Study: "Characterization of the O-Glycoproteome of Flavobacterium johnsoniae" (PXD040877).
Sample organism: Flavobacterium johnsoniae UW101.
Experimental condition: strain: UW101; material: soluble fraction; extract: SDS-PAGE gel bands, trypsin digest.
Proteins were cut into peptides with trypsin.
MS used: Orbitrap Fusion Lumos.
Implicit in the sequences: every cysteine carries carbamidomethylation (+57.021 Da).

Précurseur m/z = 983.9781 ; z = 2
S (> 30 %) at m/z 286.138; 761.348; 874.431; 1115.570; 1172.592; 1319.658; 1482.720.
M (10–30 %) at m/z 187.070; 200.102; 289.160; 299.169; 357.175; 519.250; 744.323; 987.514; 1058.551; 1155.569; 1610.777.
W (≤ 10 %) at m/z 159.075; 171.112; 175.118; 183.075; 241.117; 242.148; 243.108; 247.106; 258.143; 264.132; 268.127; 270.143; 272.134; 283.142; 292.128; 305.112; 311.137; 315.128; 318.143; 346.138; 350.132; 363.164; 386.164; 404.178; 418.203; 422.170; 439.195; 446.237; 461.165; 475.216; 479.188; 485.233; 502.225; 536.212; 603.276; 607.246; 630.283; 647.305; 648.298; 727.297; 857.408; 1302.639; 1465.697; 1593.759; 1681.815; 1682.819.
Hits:
1. DAVAQYFGGALINQTENR (99%)
Mods: none
Chemical formula: C85H131N25O29
Calculated mass: 1965.9545 Da
Matched intensity: 90%
Cleavages seen: 16 of 17
From protein: Glucose-6-phosphate isomerase (pgi, A5FLZ7)
Residues: 78-95
Neutral mass: 1965.942 Da
Stretches of unproven order: D1-A2
Matched peaks:
mz,ion
159.075,a2
171.112,AV internal
175.118,y1
187.070,b2
200.102,AQ internal
242.148,AVA internal
243.108,NQ internal
258.143,a3
264.132,QY-CO internal
268.127,b3-H2O
272.134,y2-NH3
283.142,YF-CO internal
286.138,b3
289.160,y2
292.128,QY internal
299.169,VAQ internal
311.137,YF internal
357.175,b4
363.164,AQY internal
418.203,y3
439.195,QYF internal
485.233,b5
502.225,y4-NH3
519.250,y4
630.283,b6-H2O
647.305,y5
648.298,b6
744.323,y6-NH3
761.348,y6
857.408,y7-NH3
874.431,y7
987.514,y8
1058.551,y9
1115.570,y10
1155.569,y11-NH3
1172.592,y11
1302.639,b13-H2O
1319.658,y12
1465.697,y13-NH3
1482.720,y13
1593.759,y14-NH3
1610.777,y14
1681.815,y15
1682.819,y15 isotope